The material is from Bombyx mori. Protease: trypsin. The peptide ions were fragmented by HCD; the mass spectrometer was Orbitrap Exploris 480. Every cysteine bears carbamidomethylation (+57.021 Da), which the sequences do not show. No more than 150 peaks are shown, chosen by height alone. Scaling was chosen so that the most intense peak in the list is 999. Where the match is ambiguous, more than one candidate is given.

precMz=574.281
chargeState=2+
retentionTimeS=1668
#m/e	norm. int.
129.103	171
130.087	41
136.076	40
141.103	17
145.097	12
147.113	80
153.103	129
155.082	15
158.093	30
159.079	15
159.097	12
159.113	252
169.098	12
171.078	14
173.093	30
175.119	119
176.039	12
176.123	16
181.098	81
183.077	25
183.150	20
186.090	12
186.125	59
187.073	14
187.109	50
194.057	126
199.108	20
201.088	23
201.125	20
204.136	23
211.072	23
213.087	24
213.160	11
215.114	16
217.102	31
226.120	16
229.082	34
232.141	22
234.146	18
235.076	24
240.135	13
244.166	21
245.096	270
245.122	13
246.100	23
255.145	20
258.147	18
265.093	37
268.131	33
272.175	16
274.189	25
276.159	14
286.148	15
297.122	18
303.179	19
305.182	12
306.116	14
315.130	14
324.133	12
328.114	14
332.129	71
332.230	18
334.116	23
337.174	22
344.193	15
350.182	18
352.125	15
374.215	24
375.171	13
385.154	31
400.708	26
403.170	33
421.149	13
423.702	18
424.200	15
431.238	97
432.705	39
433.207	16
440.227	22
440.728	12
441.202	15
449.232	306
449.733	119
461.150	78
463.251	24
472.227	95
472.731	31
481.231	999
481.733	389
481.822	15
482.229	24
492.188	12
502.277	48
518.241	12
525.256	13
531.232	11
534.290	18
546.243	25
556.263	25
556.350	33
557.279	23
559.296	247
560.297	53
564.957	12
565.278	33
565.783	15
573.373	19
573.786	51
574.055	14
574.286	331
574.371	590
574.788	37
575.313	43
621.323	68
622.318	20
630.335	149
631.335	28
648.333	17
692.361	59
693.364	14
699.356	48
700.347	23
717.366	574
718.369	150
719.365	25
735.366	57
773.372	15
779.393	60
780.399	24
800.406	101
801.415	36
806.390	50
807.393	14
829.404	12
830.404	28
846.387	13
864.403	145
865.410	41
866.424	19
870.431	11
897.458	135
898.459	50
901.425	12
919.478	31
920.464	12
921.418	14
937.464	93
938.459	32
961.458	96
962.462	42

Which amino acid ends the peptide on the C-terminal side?
The residue is arginine (R).

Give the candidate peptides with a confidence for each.
SVPM(ox)SAGAGAAGR (0.99)

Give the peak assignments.
175.119 y1; 232.141 y2; 303.179 y3; 374.215 y4; 431.238 y5; 502.277 y6; 559.296 y7; 630.335 y8; 717.366 y9; 864.403 y10; 432.705 y10^2; 961.458 y11; 481.231 y11^2; 187.109 b2; 158.093 y1-17; 215.114 y2-17; 699.356 y9-18; 700.347 y9-17; 350.182 y9-18^2; 800.406 y10-64; 846.387 y10-18; 400.708 y10-64^2; 423.702 y10-18^2; 897.458 y11-64; 449.232 y11-64^2; 472.227 y11-18^2; 169.098 b2-18; 159.113 a2; 565.278 p-18^2; 574.286 p^2; 159.079 internal SA; 186.090 internal GAG; 217.102 internal PM(ox)-28; 235.076 internal M(ox)S; 245.096 internal PM(ox); 306.116 internal M(ox)SA; 332.129 internal PM(ox)S; 176.123 y1 13C; 246.100 internal PM(ox) 13C; 424.200 y10-18^2 13C; 433.207 y10^2 13C; 449.733 y11-64^2 13C; 472.731 y11-18^2 13C; 481.733 y11^2 13C; 560.297 y7 13C; 565.783 p-18^2 13C; 574.788 p^2 13C; 631.335 y8 13C; 718.369 y9 13C; 801.415 y10-64 13C; 865.410 y10 13C; 898.459 y11-64 13C; 962.462 y11 13C

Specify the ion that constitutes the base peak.
m/z 481.231 is identified as y11^2, representing the last 11 residues (PMSAGAGAAGR), charge 2+.

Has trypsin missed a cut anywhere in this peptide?
Zero.